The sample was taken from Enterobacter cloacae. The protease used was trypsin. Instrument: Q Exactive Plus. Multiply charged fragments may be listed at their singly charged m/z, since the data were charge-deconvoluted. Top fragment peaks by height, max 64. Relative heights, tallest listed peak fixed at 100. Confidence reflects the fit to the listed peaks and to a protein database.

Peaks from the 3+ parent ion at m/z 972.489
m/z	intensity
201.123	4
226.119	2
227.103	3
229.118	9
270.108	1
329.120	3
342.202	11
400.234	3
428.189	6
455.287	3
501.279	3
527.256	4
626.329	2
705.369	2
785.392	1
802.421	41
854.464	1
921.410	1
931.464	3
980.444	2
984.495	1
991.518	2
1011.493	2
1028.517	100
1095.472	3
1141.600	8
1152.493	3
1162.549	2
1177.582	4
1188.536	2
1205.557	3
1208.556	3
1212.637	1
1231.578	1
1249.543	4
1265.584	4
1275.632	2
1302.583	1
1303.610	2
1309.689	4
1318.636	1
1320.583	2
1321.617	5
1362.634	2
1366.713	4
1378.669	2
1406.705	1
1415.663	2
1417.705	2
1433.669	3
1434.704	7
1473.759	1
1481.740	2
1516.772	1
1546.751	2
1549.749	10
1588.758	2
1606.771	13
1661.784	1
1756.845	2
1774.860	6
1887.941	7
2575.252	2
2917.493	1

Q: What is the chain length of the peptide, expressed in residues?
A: Length: 28 residues.

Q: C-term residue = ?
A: R (arginine).

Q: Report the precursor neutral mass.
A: 2914.445 Da, calculated as (m/z − 1.00728) × 3.

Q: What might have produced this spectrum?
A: DLIIADNVHGESGLDGPALPEPGFTPQR
How sure: 99%

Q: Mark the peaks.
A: 1028.517 = y9, 802.421 = y7, 1606.771 = b16, 342.202 = b3, 1549.749 = b15, 229.118 = b2, 1141.600 = y10, 1887.941 = b19, 1774.860 = b18, 1177.582 = b11, 201.123 = a2, 1366.713 = y13, 1309.689 = y12, 227.103 = internal PE, 501.279 = y4, 400.234 = y3, 931.464 = y8, 455.287 = b4, 1417.705 = b14-NH3, 991.518 = b9, 226.119 = internal PQ, 705.369 = y6, 1588.758 = b16-H2O, 1011.493 = y9-NH3, 1481.740 = y14, 1756.845 = b18-H2O, 1212.637 = y11, 785.392 = y7-NH3, 854.464 = b8, 270.108 = internal DGP, 984.495 = b20-NH3 2+